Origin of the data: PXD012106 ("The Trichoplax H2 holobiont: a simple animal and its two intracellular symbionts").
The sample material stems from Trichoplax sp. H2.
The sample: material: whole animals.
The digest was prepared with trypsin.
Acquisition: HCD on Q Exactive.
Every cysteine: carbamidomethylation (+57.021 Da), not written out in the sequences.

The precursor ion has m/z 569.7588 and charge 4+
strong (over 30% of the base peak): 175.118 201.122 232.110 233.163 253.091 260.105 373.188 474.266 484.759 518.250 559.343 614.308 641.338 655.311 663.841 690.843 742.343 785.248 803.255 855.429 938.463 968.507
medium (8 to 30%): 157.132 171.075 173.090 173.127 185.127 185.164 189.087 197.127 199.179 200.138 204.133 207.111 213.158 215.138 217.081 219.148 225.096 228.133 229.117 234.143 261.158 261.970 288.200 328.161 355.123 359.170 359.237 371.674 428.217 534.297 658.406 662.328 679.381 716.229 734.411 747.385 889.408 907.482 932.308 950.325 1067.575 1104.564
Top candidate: DHSTCDSFVCVLLSHGEQGK
Estimated confidence: 99%
PTMs: only the fixed ones
Calculated mass: 2274.9998 Da
Mass error: +2.8 ppm
Bonds covered: 12 of 19
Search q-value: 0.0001
Residues whose order the peaks leave open: D1-H2, S3-D6, G16-Q18, G19-K20
Assignments: 204.133 is y2 | 225.096 is a2 | 253.091 is b2 | 328.161 is y6 2+ | 359.170 is internal-VCV | 371.674 is y7 2+ | 373.188 is internal-CVL | 428.217 is y8 2+ | 484.759 is y9 2+ | 518.250 is y5 | 534.297 is y10 2+ | 614.308 is y11 2+ | 655.311 is y6 | 663.841 is y12 2+ | 716.229 is b6 | 742.343 is y7 | 785.248 is b7-H2O | 803.255 is b7 | 855.429 is y8 | 932.308 is b8-H2O | 950.325 is b8 | 968.507 is y9 | 1067.575 is y10